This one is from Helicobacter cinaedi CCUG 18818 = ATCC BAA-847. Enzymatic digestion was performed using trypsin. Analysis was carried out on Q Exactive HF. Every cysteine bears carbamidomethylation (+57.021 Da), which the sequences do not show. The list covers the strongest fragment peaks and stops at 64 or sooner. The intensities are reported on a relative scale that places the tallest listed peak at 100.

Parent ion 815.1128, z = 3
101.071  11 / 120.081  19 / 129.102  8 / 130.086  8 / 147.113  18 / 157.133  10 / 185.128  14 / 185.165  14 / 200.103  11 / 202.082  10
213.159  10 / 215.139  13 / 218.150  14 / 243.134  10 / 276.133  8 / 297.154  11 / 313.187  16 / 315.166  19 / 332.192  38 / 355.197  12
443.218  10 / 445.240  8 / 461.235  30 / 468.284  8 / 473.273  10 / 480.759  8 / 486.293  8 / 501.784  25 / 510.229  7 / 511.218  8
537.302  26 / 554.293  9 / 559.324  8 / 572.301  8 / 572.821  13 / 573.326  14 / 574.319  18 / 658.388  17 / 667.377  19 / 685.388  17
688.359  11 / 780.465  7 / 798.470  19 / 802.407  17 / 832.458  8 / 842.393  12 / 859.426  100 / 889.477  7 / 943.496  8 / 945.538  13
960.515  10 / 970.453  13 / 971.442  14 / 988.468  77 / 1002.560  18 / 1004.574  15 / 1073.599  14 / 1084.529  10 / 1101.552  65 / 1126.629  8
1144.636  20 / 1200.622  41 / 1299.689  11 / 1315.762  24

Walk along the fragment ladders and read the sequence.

Neutral mass 2442.317 Da (precursor m/z 815.1128, 3+).

y ions, from the C-terminus, starting at water plus a proton (19.018):
y1 147.113: +128.095 = K
y2 218.150: +71.037 = A
y3 332.192: +114.042 = N
y4 461.235: +129.043 = E
y5 574.319: +113.084 = L/I
y6 688.359: +114.040 = N
y7 802.407: +114.048 = N
y8 859.426: +57.019 = G
y9 988.468: +129.042 = E
y10 1101.552: +113.084 = L/I
y11 1200.622: +99.070 = V
y12 1299.689: +99.067 = V
Delta mass, final y ion to intact peptide (MH+): 1143.63 = a stretch of undetermined residues

Starting from a proton (1.007), the b series reads from the N-terminus:
b2 185.128: +184.121 = a gap that may be A + L/I (this step gives no order)
b3 313.187: +128.059 = Q
b 572.301: +259.114 = a gap that may be C(+57.02) + V, or M + Q (this step gives no order)
b 685.388: +113.087 = L/I
b 798.470: +113.082 = L/I
b 945.538: +147.068 = F
b 1002.560: +57.022 = G
b 1073.599: +71.039 = A
b 1144.636: +71.037 = A

Result: [gap 184.121]Q[gap 259.114]LLFGAAVVLEGNNLENAK, incomplete where a mass is shown. Mass does not tell L from I, so L stands for either.

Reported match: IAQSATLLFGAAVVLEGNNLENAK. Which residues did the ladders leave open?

Gap 184.121 -> IA (184.121)
Gap 259.114 -> SAT (259.117)
Whole peptide: calculated 2442.312 Da, measured 2442.317.

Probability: 0.99
Peaks accounted for:
101.071	imm. Q
120.081	imm. F
129.102	y1-H2O
130.086	y1-NH3
147.113	y1
157.133	a2
185.128	b2
185.165	VL-CO internal
200.103	AQ internal
213.159	VL internal
215.139	TL internal
218.150	y2
243.134	LE internal
276.133	FGA internal
313.187	b3
315.166	y3-NH3
332.192	y3
461.235	y4
554.293	b6-H2O
572.301	b6
574.319	y5
667.377	b7-H2O
685.388	b7
688.359	y6
780.465	b8-H2O
798.470	b8
802.407	y7
842.393	y8-NH3
859.426	y8
945.538	b9
970.453	y9-H2O
971.442	y9-NH3
988.468	y9
1002.560	b10
1073.599	b11
1084.529	y10-NH3
1101.552	y10
1126.629	b12-H2O
1144.636	b12
1200.622	y11
1299.689	y12